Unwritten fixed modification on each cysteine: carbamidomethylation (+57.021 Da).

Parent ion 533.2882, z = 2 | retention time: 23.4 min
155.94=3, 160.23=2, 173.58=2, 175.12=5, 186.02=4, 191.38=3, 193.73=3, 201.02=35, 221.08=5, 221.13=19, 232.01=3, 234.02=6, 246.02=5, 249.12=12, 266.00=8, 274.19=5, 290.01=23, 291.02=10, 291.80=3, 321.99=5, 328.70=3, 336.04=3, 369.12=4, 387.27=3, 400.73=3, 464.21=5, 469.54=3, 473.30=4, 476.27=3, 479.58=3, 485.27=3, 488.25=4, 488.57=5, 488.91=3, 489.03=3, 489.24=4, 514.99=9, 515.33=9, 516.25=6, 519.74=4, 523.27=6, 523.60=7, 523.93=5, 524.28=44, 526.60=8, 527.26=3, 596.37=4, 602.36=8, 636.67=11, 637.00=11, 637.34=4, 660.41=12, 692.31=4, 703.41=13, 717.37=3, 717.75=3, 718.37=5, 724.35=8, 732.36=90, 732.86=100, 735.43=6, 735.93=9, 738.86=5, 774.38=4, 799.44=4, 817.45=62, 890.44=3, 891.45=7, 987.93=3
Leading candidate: TFNTSQLVR (very strong, 99%)
PTMs: none
Chemical formula: C46H76N14O15
Calculated mass: 1064.5615 Da
Share of listed intensity explained: 29%
Bond coverage: 7 of 8
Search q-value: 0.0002
Protein match: Type I restriction enzyme SauMu50ORF195P endonuclease subunit (hsdR, Q99X26)
Protein positions: 321-329
Observed mass: 1064.562 Da
Assigned peaks:
175.12	y1
274.19	y2
387.27	y3
515.33	y4
602.36	y5
703.41	y6
817.45	y7
249.12	b2
464.21	b4
891.45	b8
799.44	y7-18
774.38	b7-18
221.13	a2
524.28	precursor-18^2

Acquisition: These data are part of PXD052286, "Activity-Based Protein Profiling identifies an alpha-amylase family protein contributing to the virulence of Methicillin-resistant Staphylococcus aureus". The origin of the sample is Staphylococcus aureus. Conditions of this sample: strain: USA300 JE2; material: cells; medium: tryptic soy agar with 100 mM MgCl2; time: 24 h growth; extract: streptavidin enrichment of probe-labelled proteins. Digestion enzyme: trypsin. Fragmentation by CID; spectra measured on LTQ Orbitrap.